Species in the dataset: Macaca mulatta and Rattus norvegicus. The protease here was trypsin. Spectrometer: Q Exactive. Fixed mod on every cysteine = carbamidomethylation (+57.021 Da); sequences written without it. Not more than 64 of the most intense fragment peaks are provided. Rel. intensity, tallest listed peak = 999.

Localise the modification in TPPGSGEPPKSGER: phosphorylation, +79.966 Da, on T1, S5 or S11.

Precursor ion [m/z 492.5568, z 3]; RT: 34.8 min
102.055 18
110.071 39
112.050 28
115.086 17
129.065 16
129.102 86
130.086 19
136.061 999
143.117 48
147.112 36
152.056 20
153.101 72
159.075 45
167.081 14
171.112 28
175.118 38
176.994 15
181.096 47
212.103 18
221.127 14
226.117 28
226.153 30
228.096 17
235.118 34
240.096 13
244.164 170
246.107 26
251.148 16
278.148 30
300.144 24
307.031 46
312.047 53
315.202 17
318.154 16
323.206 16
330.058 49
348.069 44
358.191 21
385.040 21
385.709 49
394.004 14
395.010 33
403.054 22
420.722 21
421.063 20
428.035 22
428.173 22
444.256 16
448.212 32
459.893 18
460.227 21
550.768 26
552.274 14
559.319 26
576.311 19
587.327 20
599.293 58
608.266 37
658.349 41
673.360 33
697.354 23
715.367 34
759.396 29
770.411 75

When tested against y11++ at 550.768 and y12++ at 599.293, the placement at T1 holds and the placement at S5 does not. y7++ at 385.709, y12++ at 599.293 and y7 at 770.411 will fit T1 but will not fit S11. Position of the modification: T1. Written out: T(ph)PPGSGEPPKSGER.

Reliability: very high
Labelled peaks:
* 175.118 = y1 +R
* 181.096 = y3++ +GE
* 448.212 = y4 +S
* 576.311 = y5 +K
* 673.360 = y6 +P
* 770.411 = y7 +P
* 385.709 = y7++
* 550.768 = y11++
* 599.293 = y12++ +P
* 278.148 = b3-H3PO4
* 608.266 = b7-H3PO4
* 459.893 = prec-H3PO4+++
* 102.055 = E immonium
* 460.227 = prec-H3PO4+++ iso1